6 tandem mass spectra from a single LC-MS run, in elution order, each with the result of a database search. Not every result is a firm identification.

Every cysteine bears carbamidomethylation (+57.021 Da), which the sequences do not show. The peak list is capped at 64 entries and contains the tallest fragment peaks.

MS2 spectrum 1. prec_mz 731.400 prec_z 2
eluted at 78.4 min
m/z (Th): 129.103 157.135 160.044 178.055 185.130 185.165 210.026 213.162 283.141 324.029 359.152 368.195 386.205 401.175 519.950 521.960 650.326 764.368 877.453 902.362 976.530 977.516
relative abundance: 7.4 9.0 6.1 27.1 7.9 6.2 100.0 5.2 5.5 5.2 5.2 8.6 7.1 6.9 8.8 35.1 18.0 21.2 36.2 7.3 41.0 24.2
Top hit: ALNSVVINPYASGR with an M+1 precursor (prob. 0.90)
Modifications: none
Chemical formula: C64H105N19O20
Matched intensity: 37%
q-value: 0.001
Order not shown by the fragments: A1-L2, N3-S4, P9-R14
Peaks accounted for:
157.135	a2+
185.130	b2+
368.195	b4-H2O+
386.205	b4+
650.326	y6+
764.368	y7+
877.453	y8+
976.530	y9+

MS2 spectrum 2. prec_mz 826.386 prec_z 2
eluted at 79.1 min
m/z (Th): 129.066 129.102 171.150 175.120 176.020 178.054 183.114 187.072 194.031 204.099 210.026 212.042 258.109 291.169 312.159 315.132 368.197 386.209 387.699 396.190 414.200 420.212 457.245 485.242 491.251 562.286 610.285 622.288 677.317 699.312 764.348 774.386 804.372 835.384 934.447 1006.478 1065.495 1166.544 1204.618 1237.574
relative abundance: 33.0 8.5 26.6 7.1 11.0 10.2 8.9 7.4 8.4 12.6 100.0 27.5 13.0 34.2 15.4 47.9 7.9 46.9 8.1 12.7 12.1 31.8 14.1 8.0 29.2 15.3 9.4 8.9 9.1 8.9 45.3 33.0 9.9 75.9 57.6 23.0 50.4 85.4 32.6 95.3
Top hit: GAEGVATMVASDAAESGK with an M+1 precursor (prob. 0.99)
Modifications: none
Chemical formula: C66H111N19O28S
Matched intensity: 68%
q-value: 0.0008
Order not shown by the fragments: G1-A2, S16-K18
Peaks accounted for:
129.066	b2+
129.102	y1-H2O+
187.072	internal EG
258.109	b3+
291.169	y3+
315.132	b4+
386.209	a5+
396.190	b5-H2O+
414.200	b5+
420.212	y4+
457.245	a6+
485.242	b6+
491.251	y5+
562.286	y6+
610.285	y13-H2O++
677.317	y7+
699.312	b8-H2O+
764.348	y8+
835.384	y9+
934.447	y10+
1065.495	y11+
1166.544	y12+
1237.574	y13+

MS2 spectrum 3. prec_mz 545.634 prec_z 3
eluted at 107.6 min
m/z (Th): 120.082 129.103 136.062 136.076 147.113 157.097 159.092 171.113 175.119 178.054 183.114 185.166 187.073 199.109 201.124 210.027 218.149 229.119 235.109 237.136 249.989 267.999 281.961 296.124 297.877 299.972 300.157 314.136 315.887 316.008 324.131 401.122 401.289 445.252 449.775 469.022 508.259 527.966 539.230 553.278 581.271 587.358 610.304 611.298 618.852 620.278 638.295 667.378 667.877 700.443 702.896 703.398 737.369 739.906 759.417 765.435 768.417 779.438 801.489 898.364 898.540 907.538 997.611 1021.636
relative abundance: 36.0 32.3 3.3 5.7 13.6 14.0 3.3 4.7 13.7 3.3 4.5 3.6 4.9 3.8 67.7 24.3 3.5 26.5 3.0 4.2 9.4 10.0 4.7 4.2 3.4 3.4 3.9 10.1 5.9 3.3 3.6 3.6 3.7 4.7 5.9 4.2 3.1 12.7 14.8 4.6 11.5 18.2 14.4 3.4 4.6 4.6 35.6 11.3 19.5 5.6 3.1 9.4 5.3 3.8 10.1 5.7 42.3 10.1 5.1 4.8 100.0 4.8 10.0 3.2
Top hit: DLAPTDLKGLVEYAK with an M+2 precursor (prob. 0.99)
Modifications: none
Chemical formula: C74H121N17O24
Matched intensity: 33%
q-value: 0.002
Order not shown by the fragments: T5-L7, G9-Y13
Peaks accounted for:
129.103	y1-H2O+
136.076	Y immonium
147.113	y1+
201.124	a2+
218.149	y2+
229.119	b2+
296.124	internal PTD-H2O
300.157	b3+
314.136	internal PTD
445.252	y12+++
618.852	y11++
667.378	y12++
667.877	y12++ 13C
702.896	y13++
703.398	y13++ 13C
759.417	y14++
779.438	y7+
907.538	y8+

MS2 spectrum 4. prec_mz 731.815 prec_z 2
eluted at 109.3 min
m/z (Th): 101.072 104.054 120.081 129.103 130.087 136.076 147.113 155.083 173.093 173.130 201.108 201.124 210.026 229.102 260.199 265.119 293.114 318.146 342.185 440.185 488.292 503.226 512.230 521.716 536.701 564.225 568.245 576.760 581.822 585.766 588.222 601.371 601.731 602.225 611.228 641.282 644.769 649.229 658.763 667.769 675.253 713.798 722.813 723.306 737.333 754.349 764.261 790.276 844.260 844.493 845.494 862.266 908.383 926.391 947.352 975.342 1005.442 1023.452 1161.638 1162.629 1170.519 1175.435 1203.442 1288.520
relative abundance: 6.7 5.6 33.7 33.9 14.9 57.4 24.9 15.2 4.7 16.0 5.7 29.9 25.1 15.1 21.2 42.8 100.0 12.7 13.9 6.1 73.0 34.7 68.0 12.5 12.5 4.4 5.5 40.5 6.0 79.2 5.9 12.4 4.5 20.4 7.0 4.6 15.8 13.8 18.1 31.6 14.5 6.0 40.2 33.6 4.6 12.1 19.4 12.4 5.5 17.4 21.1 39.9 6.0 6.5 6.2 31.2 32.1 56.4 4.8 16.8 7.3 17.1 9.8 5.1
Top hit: YEFPGDDIPMIK + a calcium ion in place of two protons (+37.947 Da) (site open) (prob. 0.90)
Peaks accounted for:
104.054	M immonium
120.081	F immonium
129.103	y1-H2O+
130.087	y1-NH3+
136.076	Y immonium
147.113	y1+
155.083	internal PG
201.108	internal PM-CO
229.102	internal PM
260.199	y2+
265.119	a2+
293.114	b2+
342.185	internal IPM
440.185	b3+
488.292	y4+
503.226	y9-H2O++
512.230	y9++
576.760	y10-H2O++
585.766	y10++
601.371	y5+
641.282	y11-H2O++
722.813	parent-H2O++
723.306	parent-NH3++
737.333	y6-NH3+
754.349	y6+
862.266	b7+
908.383	y8-H2O+
926.391	y8+
947.352	a8+
975.342	b8+
1005.442	y9-H2O+
1023.452	y9+
1170.519	y10+
1175.435	a10+
1203.442	b10+

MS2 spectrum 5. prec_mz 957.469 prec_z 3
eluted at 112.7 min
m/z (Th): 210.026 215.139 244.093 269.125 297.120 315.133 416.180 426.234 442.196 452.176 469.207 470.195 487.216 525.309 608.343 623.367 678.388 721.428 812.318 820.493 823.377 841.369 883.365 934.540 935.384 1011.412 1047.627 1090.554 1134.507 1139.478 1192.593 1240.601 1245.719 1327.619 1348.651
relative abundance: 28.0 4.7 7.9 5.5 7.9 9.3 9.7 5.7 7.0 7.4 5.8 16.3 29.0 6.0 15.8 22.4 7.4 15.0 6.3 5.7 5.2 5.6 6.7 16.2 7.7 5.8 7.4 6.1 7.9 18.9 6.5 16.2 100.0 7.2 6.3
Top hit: ATNEAPEGANGN(+0.98)GNAQQPTLNVLAQYVK (prob. 0.40); alternatively ATNEAPEGAN(+0.98)GNGNAQQPTLNVLAQYVK (prob. 0.35); alternatively ATNEAPEGANGNGN(+0.98)AQQPTLNVLAQYVK (prob. 0.10); alternatively something unlisted (prob. 0.15)
Peaks accounted for for the first candidate:
215.139	internal TL
244.093	internal NE
269.125	b3-H2O+
297.120	internal NEA-H2O
315.133	internal NEA
416.180	b4+
426.234	internal PTLN
469.207	b5-H2O+
470.195	b5-NH3+
487.216	b5+
525.309	internal PTLNV
608.343	y5+
623.367	y11++
678.388	y12-H2O++
721.428	y6+
820.493	y7+
841.369	b9+
934.540	y8+
1047.627	y9+
1192.593	y23++
1245.719	y11+

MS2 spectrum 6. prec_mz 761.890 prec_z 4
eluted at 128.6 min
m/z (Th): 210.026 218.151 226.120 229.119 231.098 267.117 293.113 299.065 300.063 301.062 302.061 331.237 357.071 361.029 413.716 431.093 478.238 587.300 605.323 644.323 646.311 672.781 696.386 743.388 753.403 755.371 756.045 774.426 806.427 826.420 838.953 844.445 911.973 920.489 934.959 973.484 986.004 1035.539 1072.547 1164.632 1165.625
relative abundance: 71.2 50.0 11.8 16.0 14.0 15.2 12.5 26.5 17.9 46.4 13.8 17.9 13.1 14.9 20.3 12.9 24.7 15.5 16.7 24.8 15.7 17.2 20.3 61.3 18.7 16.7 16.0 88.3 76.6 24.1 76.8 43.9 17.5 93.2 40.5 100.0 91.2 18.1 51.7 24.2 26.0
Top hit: KAMNAAGVTEVMYEGVNIGDKDFSALIAK with an M+2 precursor (prob. 0.90)
Modifications: none
Chemical formula: C133H216N34O43S2
Matched intensity: 63%
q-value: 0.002
Order not shown by the fragments: K1-A6, G15-V16, N17-I18, G19-L26, A28-K29
Peaks accounted for:
218.151	y2+
229.119	internal EV
231.098	internal TE
293.113	internal YE
331.237	y3+
413.716	b9-H2O++
478.238	b10-H2O++
587.300	b6+
644.323	b7+
696.386	y13++
743.388	b8+
774.426	y15++
838.953	y16++
844.445	b9+
911.973	y17-NH3++
920.489	y17++
973.484	b10+
986.004	y18++
1035.539	y19++
1072.547	b11+
1164.632	y11+

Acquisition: The proteins had been digested by trypsin. MS instrument: Q Exactive.